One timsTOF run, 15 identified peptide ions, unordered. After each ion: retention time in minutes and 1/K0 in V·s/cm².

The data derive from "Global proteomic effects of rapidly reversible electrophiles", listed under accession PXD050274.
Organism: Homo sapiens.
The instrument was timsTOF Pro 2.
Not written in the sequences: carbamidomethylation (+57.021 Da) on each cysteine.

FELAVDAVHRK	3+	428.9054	25.6	0.735
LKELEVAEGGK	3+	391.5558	21.6	0.741
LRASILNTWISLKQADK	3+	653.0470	36.8	0.916
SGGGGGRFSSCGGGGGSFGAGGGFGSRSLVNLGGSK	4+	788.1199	31.2	1.022
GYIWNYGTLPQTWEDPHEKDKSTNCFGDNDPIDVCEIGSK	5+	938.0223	40.1	0.994
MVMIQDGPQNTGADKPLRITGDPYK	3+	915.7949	30.6	0.990
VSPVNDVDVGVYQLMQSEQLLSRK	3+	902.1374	45.9	1.063
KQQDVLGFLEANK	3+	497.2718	35.5	0.758
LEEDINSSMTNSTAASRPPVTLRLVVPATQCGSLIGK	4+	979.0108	38.5	1.109
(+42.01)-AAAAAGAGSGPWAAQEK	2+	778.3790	31.0	1.069
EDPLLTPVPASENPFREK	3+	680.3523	36.1	0.878
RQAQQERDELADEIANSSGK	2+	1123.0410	24.0	1.178
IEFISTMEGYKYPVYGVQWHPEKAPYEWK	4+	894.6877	40.3	1.049
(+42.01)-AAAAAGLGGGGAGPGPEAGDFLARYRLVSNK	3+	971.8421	40.3	1.093
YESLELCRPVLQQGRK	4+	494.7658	27.2	0.806